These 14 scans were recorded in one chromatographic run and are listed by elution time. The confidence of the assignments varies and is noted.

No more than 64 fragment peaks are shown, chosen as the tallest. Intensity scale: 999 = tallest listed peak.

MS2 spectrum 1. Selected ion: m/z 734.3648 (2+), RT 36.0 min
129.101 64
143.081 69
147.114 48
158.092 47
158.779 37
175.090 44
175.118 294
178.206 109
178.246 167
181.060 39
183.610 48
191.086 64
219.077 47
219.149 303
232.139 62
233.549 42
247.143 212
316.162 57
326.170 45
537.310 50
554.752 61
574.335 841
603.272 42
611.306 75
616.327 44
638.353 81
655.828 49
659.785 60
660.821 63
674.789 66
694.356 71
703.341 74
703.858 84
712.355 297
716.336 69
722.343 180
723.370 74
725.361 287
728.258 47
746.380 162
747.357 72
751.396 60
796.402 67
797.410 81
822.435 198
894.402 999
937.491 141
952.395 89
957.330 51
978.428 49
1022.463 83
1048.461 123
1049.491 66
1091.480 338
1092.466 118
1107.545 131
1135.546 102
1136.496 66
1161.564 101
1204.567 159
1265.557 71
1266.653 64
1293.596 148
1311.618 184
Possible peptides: {"FVIGGPEGDAGLTGR and a sodium ion in place of a proton (+21.982 Da), position not fixed by the fragments": 0.90}
Peak annotations: 158.092 is y1-17, 175.118 is y1, 219.149 is a2, 232.139 is y2, 247.143 is b2, 316.162 is y3-17, 554.752 is y12(2+), 574.335 is y6, 611.306 is y13(2+), 660.821 is y14(2+), 694.356 is a7, 722.343 is b7, 725.361 is precursor-18(2+), 746.380 is y8, 894.402 is b9, 1022.463 is b11, 1091.480 is y12-17, 1107.545 is a12, 1135.546 is b12, 1204.567 is y13-17, 1293.596 is b14

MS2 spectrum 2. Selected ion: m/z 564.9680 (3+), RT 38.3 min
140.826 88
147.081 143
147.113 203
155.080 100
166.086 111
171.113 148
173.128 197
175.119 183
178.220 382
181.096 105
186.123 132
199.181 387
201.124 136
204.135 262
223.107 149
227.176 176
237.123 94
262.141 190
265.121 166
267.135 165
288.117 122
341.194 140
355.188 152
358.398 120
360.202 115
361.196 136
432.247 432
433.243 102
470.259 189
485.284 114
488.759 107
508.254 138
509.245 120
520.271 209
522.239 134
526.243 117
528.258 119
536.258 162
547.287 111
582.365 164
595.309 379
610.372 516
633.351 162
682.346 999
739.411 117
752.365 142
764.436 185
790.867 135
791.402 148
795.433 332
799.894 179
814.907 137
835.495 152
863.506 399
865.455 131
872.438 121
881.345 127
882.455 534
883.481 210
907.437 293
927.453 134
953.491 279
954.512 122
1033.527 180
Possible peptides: {"IINEPTAASLSYGLDK selected as M+1": 0.99}
Matched intensity: 33%
Peak annotations: 147.113 is y1, 199.181 is a2, 227.176 is b2, 262.141 is y2, 432.247 is y4, 470.259 is b4, 595.309 is y5, 682.346 is y6, 739.411 is b7, 795.433 is y7, 882.455 is y8, 953.491 is y9

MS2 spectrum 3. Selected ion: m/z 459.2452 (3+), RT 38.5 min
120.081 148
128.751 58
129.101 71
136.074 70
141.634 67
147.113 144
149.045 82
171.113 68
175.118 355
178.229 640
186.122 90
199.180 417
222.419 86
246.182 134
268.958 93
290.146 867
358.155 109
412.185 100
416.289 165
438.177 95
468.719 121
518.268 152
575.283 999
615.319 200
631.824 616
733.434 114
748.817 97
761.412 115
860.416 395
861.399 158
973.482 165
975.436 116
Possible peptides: {"IINVIGEPIDDR plus a sodium ion in place of a proton (+21.982 Da), site not determined": 0.90}
Peak annotations: 171.113 is IG internal, 175.118 is y1, 199.180 is a2, 290.146 is y2, 412.185 is y7(2+), 468.719 is y8(2+), 518.268 is y9(2+), 575.283 is y10(2+), 615.319 is y5, 631.824 is y11(2+), 761.412 is b7

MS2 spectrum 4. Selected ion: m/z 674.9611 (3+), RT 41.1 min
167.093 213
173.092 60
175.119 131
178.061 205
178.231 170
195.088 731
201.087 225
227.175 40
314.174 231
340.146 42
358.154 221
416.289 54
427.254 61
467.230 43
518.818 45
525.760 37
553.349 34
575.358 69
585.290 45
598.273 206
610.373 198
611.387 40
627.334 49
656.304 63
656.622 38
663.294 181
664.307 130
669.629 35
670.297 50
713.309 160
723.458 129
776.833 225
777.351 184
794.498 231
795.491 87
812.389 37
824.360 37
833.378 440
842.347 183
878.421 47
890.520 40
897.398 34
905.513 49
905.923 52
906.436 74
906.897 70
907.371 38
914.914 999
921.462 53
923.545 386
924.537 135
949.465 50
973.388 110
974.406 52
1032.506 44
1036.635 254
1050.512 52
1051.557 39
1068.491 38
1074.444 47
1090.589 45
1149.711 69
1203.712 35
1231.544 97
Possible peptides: no reliable match

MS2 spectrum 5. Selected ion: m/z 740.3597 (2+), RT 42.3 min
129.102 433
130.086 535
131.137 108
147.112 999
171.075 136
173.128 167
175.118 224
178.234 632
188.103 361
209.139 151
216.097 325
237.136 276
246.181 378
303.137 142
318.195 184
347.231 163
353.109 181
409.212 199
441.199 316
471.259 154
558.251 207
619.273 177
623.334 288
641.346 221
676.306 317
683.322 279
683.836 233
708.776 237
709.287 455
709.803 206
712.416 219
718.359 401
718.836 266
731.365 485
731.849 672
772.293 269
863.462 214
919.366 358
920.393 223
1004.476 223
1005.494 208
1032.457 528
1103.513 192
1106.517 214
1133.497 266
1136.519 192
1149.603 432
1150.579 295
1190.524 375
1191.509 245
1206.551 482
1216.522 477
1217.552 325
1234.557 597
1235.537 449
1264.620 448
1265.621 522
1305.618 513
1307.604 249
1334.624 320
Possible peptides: {"DTNGSQFFLTTVK and a sodium ion in place of a proton (+21.982 Da), position not fixed by the fragments": 0.90}
Peak annotations: 129.102 is y1-18, 130.086 is y1-17, 147.112 is y1, 246.181 is y2, 347.231 is y3, 353.109 is b3, 731.365 is precursor-18(2+), 731.849 is precursor-17(2+), 772.293 is b7, 919.366 is b8, 1032.457 is b9, 1133.497 is b10, 1206.551 is a11, 1216.522 is b11-18, 1234.557 is b11

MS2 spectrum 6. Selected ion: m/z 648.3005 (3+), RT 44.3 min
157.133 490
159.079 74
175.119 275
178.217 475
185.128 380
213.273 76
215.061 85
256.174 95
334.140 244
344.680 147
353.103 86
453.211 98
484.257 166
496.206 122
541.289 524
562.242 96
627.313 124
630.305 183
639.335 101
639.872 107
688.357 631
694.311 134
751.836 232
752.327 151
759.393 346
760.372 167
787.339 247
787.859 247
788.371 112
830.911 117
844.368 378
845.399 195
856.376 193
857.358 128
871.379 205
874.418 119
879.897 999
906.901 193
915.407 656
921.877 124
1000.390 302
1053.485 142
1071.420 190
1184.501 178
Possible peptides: {"LAANADMFVNDAFGTAHR with a sodium ion in place of a proton (+21.982 Da) (unlocalised)": 0.90}
Peak annotations: 157.133 is a2, 175.119 is y1, 185.128 is b2, 334.140 is DAF internal, 344.680 is y6(2+), 484.257 is y4, 541.289 is y5, 688.357 is y6, 751.836 is y13(2+), 759.393 is y7, 787.339 is y14(2+), 844.368 is y15(2+), 856.376 is b8, 871.379 is y16-17(2+), 874.418 is y8, 879.897 is y16(2+), 906.901 is y17-17(2+), 915.407 is y17(2+), 1184.501 is b11

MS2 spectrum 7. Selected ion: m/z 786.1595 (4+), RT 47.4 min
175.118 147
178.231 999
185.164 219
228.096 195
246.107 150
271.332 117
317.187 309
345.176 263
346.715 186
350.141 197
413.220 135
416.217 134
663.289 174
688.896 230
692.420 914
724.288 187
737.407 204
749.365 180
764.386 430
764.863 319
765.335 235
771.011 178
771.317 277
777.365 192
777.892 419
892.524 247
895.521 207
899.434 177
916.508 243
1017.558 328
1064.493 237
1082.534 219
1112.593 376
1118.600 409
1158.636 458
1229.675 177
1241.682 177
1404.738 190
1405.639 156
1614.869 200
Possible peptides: {"TSGVVIDSGDGVTHTVPIYEGYSLPHAVLR selected as M+2": 0.90}
Matched intensity: 25%
Peak annotations: 175.118 is y1, 228.096 is b3-18, 246.107 is b3, 345.176 is b4, 346.715 is y6(2+), 692.420 is y6, 892.524 is y8, 1241.682 is y11, 1404.738 is y12, 1614.869 is y14

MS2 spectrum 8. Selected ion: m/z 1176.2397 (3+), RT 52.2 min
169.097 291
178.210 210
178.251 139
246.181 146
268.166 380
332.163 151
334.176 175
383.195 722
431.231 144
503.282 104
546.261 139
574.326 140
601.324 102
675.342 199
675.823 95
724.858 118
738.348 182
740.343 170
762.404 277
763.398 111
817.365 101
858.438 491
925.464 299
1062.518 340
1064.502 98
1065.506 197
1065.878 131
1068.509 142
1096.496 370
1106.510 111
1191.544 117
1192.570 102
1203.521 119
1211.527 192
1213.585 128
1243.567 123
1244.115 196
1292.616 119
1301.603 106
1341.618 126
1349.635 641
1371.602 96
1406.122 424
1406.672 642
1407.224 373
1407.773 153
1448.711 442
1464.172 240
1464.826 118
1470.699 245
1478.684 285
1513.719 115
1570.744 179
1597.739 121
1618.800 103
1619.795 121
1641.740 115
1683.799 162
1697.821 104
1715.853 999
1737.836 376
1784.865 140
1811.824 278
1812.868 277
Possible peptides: {"GIYPAVDPLDSTSTMLQPGIVGTEHYSTAQEVK with a sodium ion in place of a proton (+21.982 Da) (unlocalised)": 0.90}
Peak annotations: 246.181 is y2, 268.166 is PAV internal, 332.163 is YPA internal, 334.176 is b3, 431.231 is b4, 503.282 is y4, 574.326 is y5, 601.324 is b6, 724.858 is y13(2+), 738.348 is b7, 762.404 is y7, 858.438 is y16(2+), 925.464 is y8, 1062.518 is y9, 1191.544 is y10, 1292.616 is y11, 1301.603 is b25(2+), 1349.635 is y12, 1448.711 is y13, 1618.800 is y15, 1619.795 is y15 isotope, 1683.799 is b16, 1697.821 is y16-18, 1715.853 is y16, 1811.824 is b17

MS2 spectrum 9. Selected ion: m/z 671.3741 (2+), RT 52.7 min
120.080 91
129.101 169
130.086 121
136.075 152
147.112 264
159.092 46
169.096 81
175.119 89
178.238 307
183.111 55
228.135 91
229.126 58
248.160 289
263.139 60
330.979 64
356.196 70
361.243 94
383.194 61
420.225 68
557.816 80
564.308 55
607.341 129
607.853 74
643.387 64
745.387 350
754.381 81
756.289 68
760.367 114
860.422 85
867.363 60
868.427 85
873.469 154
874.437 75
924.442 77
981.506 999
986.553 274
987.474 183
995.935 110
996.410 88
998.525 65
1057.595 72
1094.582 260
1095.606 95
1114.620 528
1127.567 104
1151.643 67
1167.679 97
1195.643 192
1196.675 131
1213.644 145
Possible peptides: {"GAVGALLVYDITK with a sodium ion in place of a proton (+21.982 Da) (unlocalised)": 0.90}
Peak annotations: 129.101 is y1-18, 130.086 is y1-17, 136.075 is immonium Y, 147.112 is y1, 228.135 is b3, 248.160 is y2, 263.139 is VY internal, 356.196 is b5, 361.243 is y3, 557.816 is y10(2+), 607.341 is y11(2+), 873.469 is y7, 981.506 is b10, 986.553 is y8, 1057.595 is y9, 1094.582 is b11, 1114.620 is y10, 1195.643 is b12, 1196.675 is y11-17

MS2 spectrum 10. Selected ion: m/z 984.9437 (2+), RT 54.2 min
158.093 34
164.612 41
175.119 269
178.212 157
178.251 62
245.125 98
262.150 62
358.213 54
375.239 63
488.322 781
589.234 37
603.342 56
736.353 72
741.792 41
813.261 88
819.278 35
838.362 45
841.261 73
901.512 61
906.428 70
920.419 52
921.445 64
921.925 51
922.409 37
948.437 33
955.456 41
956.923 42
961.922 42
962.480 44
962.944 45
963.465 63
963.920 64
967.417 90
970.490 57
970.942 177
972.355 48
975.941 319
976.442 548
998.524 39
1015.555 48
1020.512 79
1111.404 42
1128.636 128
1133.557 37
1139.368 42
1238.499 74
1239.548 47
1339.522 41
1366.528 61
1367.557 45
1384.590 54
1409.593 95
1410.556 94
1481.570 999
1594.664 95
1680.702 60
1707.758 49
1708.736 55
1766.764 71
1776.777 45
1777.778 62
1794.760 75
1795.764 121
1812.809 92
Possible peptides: no reliable match

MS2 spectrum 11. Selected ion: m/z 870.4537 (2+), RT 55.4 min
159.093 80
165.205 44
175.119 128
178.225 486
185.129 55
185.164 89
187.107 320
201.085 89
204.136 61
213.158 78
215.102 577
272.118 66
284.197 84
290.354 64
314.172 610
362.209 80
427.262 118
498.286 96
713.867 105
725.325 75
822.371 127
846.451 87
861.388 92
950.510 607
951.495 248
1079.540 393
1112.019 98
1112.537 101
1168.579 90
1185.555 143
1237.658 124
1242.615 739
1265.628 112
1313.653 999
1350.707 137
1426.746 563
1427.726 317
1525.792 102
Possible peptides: {"DVVIAYEPVWAIGTGK with a sodium ion in place of a proton (+21.982 Da); the site is not settled": 0.90}
Peak annotations: 159.093 is immonium W, 185.129 is IA internal, 185.164 is VI-28 internal, 187.107 is a2, 204.136 is y2, 213.158 is VI internal, 215.102 is b2, 284.197 is VIA internal, 314.172 is b3, 362.209 is y4, 427.262 is b4, 498.286 is b5, 713.867 is y13(2+), 1079.540 is y10, 1242.615 is y11, 1265.628 is b11, 1313.653 is y12, 1426.746 is y13, 1525.792 is y14

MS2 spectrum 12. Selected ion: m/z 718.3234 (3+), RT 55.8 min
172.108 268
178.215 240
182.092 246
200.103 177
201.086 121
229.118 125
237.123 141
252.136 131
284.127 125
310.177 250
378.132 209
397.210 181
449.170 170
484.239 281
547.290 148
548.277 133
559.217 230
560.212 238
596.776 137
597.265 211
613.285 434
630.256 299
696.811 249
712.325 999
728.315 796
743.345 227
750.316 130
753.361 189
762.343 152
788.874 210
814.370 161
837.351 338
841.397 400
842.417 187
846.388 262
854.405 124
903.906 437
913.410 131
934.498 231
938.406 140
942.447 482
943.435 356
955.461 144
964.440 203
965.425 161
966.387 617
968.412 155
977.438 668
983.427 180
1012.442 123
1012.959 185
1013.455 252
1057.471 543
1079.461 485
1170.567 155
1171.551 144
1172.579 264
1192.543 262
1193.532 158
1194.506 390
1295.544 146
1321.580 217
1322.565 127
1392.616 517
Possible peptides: {"QAFDDAIAELDTLDESSYK, carrying a sodium ion in place of a proton (+21.982 Da) at an undetermined site": 0.90}
Peak annotations: 172.108 is a2, 182.092 is b2-18, 200.103 is b2, 201.086 is AE internal, 229.118 is LD internal, 310.177 is y2, 378.132 is FDD internal, 397.210 is y3, 449.170 is AFDD internal, 484.239 is y4, 559.217 is b5-18, 596.776 is y10(2+), 613.285 is y5, 630.256 is b6-18, 696.811 is y12(2+), 712.325 is precursor-18(3+), 728.315 is y6, 743.345 is b7-18, 753.361 is y13(2+), 788.874 is y14(2+), 814.370 is b8-18, 841.397 is y7, 846.388 is y15(2+), 903.906 is y16(2+), 942.447 is y8, 977.438 is y17(2+), 1012.959 is y18(2+), 1013.455 is y18(2+) isotope, 1057.471 is b10-17, 1079.461 is y9, 1192.543 is y10, 1193.532 is b11-18, 1194.506 is b11-17, 1295.544 is b12-17, 1321.580 is y11, 1392.616 is y12

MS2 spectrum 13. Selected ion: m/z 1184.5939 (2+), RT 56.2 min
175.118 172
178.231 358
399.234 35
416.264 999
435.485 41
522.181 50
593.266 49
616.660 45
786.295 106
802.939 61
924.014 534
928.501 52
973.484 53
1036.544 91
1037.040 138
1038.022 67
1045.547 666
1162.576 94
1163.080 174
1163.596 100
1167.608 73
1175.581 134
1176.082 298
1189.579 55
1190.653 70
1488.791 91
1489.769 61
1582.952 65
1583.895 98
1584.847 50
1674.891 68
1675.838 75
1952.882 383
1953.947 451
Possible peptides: no reliable match

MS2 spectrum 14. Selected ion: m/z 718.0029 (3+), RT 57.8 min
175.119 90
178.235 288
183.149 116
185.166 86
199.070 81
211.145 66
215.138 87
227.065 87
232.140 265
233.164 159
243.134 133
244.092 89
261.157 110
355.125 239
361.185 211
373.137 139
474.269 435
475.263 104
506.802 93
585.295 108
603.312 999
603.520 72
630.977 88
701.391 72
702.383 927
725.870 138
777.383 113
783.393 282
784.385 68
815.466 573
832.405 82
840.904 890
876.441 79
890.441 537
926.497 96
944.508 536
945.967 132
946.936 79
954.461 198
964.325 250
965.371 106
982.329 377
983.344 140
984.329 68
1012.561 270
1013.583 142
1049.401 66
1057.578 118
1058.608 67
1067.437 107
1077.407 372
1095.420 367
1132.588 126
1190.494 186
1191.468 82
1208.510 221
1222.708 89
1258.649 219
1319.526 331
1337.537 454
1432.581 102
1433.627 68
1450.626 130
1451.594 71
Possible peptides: {"EDQVDDEELLELVELEGR and a sodium ion in place of a proton (+21.982 Da), position not fixed by the fragments": 0.90}
Peak annotations: 175.119 is y1, 215.138 is EL-28 internal, 227.065 is b2-18, 232.140 is y2, 243.134 is EL internal, 244.092 is DQ internal, 355.125 is b3-18, 361.185 is y3, 373.137 is b3, 474.269 is y4, 585.295 is y5-18, 603.312 is y5, 702.383 is y6, 725.870 is y12(2+), 783.393 is y13(2+), 815.466 is y7, 840.904 is y14(2+), 890.441 is y15(2+), 926.497 is y8-18, 944.508 is y8, 945.967 is y16-17(2+), 954.461 is y16(2+), 964.325 is b8-18, 982.329 is b8, 1057.578 is y9, 1077.407 is b9-18, 1095.420 is b9, 1190.494 is b10-18, 1191.468 is b10-17, 1208.510 is b10, 1319.526 is b11-18, 1337.537 is b11, 1450.626 is b12

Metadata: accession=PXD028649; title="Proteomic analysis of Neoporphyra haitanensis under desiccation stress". The sample material stems from Pyropia haitanensis. Experimental condition: material: thalli; treatment: desiccation to 5% relative water content. Protein cleavage by trypsin. Spectra were recorded on Orbitrap Fusion Lumos using HCD fragmentation.